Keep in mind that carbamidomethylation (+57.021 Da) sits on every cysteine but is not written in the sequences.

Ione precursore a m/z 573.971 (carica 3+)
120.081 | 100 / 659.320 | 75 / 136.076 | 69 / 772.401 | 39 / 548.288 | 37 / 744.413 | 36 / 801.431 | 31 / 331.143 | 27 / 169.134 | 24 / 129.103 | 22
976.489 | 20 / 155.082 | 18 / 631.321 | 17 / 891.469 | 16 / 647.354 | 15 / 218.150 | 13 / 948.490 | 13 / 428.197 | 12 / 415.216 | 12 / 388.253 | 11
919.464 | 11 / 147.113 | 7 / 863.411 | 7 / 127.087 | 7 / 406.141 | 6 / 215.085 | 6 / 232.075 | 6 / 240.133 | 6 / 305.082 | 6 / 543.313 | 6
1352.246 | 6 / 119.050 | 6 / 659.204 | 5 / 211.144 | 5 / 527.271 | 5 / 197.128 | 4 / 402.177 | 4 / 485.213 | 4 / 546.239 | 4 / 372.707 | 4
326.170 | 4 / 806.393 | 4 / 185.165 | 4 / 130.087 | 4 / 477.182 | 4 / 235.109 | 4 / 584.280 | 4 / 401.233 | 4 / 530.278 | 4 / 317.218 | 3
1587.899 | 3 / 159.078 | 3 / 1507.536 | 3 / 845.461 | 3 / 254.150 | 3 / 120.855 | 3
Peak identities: 120.081 is imm F | 659.320 is b5 | 772.401 is b6 | 548.288 is y5 | 744.413 is y7 | 801.431 is y8 | 331.143 is VCA internal | 169.134 is PV-28 internal | 129.103 is y1-18 | 976.489 is b8 | 155.082 is GP internal | 631.321 is a5 | 891.469 is a7 | 647.354 is y6 | 218.150 is y2 | 948.490 is y9 | 428.197 is PVCA internal | 388.253 is y4 | 919.464 is b7 | 147.113 is y1 | 127.087 is GP-28 internal | 232.075 is CA internal | 197.128 is PV internal | 402.177 is CAVA internal | 372.707 is y7^2+ | 130.087 is y1-17 | 401.233 is b3 | 530.278 is b4 | 317.218 is y3 | 254.150 is GPV internal
ID: IMREEIFGPVCAVAK
P(correct): 99%
Modified residues: only the fixed ones
Formula: C76H126N20O21S2
Calculated mass: 1718.8848 Da
Share of listed intensity explained: 75%
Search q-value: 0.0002
Precursor neutral mass: 1718.891 Da
Stretches of unproven order: I1-R3

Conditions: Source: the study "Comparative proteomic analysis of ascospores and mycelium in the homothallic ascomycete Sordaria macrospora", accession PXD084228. The sample originates from Sordaria macrospora. Sample conditions: genotype: wild type; medium: SWG medium. The peptides come from proteins digested with trypsin. Fragmentation was carried out by HCD, with Q Exactive HF as the instrument.